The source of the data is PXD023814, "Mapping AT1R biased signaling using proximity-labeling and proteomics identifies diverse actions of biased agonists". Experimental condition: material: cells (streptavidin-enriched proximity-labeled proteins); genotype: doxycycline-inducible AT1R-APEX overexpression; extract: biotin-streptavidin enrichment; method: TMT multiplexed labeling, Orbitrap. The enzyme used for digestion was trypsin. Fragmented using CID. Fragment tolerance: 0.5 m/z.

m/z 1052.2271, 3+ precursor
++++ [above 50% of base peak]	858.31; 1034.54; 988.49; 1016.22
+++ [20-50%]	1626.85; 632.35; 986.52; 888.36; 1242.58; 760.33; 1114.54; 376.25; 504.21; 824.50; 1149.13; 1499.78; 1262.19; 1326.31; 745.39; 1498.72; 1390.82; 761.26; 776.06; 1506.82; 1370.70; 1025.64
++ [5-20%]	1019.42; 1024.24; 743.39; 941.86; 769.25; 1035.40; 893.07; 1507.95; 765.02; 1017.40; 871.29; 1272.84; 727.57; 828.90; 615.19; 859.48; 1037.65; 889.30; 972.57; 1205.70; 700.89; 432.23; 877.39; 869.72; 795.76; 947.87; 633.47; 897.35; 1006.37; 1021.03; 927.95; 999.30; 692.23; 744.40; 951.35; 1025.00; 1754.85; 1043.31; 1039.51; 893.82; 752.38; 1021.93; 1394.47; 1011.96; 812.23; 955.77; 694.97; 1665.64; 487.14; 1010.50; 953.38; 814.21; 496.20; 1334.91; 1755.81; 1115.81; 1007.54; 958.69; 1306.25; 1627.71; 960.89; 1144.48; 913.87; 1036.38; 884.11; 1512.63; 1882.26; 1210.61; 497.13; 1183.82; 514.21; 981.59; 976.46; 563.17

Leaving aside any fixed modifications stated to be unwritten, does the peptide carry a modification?
Yes, as follows: a TMT 6/10/11-plex tag on the N-terminus and a TMT 6/10/11-plex tag on K21.

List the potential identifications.
(tmt)-SDLSLIQQQQQQQQQQQQQQK(tmt)Q (99%)

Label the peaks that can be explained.
432.23: b2; 504.21: y2; 632.35: y3; 633.47: y3 M+1; 700.89: y9^2; 743.39: y4-NH3; 744.40: y4-NH3 M+1; 745.39: b5; 760.33: y4; 761.26: y4 M+1; 765.02: y10^2; 828.90: y11^2; 858.31: b6; 859.48: b6 M+1; 888.36: y5; 889.30: y5 M+1; 893.07: y12^2; 941.86: b14^2; 986.52: b7; 1021.03: y14^2; 1114.54: b8; 1144.48: y7; 1149.13: y16^2; 1205.70: y17^2; 1242.58: b9; 1262.19: y18^2 or b19^2; 1326.31: b20^2; 1370.70: b10; 1498.72: b11; 1499.78: b11 M+1; 1626.85: b12; 1627.71: b12 M+1; 1754.85: b13; 1755.81: b13 M+1

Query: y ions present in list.
y2, y3, y4, y5, y7, y9, y10, y11, y12, y14, y16 and y17.